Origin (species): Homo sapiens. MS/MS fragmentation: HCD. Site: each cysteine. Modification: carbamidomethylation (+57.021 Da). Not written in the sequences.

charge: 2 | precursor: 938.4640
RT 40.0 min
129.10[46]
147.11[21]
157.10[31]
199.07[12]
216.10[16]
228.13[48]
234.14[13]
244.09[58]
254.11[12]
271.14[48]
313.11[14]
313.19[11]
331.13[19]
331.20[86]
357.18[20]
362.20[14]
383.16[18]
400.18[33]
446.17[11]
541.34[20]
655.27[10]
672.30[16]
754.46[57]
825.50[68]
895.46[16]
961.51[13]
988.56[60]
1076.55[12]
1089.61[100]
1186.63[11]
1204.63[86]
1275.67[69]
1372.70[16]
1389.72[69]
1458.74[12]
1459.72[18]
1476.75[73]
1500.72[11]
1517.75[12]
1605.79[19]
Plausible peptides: {"(carb)-LNESNADTYAGRPLPSK": 0.99}
Mods: carbamylation on the N-terminus
Calculated monoisotopic mass: 1874.9123 Da
Precursor mass error: +0.6 ppm
Bond coverage: 14 of 16
Assignments: 129.10 is a1; 147.11 is y1; 157.10 is b1; 216.10 is NE-CO internal; 234.14 is y2; 244.09 is NE internal; 254.11 is b2-NH3; 271.14 is b2; 313.11 is NES-H2O internal; 313.19 is y3-H2O; 331.13 is NES internal; 331.20 is y3; 383.16 is b3-NH3; 400.18 is b3; 541.34 is y5; 655.27 is b6-NH3; 672.30 is b6; 754.46 is y7; 825.50 is y8; 988.56 is y9; 1089.61 is y10; 1186.63 is y11-H2O; 1204.63 is y11; 1275.67 is y12; 1372.70 is y13-NH3; 1389.72 is y13; 1458.74 is y14-H2O; 1459.72 is y14-NH3; 1476.75 is y14; 1605.79 is y15